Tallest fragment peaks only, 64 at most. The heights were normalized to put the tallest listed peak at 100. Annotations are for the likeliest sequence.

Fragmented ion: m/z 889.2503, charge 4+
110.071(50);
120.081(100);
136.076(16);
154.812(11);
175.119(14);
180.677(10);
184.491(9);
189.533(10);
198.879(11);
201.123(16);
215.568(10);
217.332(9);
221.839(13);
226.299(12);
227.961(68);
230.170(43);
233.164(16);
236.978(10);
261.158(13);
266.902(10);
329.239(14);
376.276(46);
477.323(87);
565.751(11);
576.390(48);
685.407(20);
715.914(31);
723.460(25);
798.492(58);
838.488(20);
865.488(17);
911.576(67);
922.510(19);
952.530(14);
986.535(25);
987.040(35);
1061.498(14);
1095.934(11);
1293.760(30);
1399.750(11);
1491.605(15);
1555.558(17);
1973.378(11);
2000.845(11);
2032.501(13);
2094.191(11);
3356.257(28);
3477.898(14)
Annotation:
110.07 H immonium
120.08 F immonium
201.12 int LS
230.17 cleaved tag
233.16 int IF-CO
261.16 int IF
329.24 b1
376.28 y1
477.32 y2
576.39 y3
685.41 b4
715.91 b11++
723.46 y4
798.49 b5
838.49 y5
865.49 b14++
911.58 b6
922.51 b15++
952.53 y6
986.54 b16++
987.04 b16++ isotope
1293.76 b10
Suggested sequence: (tmt)-VDQLLLPVDAHIADNQLSGIFLNDFVTK(tmt)
Certainty: 0.99
PTMs: a TMT 6/10/11-plex tag on the N-terminus and a TMT 6/10/11-plex tag on K28
Bond coverage: 15 of 27
Organism: Drosophila melanogaster
Neutral mass: 3552.972 Da
Order not shown by the fragments: D2-L4, P7-A10, I12-D14, L17-L22

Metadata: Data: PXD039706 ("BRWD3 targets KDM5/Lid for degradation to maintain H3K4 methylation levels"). This one is from Drosophila melanogaster. The sample: material: embryos; time: 18-24 h after egg laying; extract: anti-HA immunoprecipitation; mixed conditions: BRWD3-HA IP and Oregon-R control IP, 3 replicates each. Cleavage enzyme: trypsin. The instrument was Orbitrap Fusion, and the fragmentation method was HCD.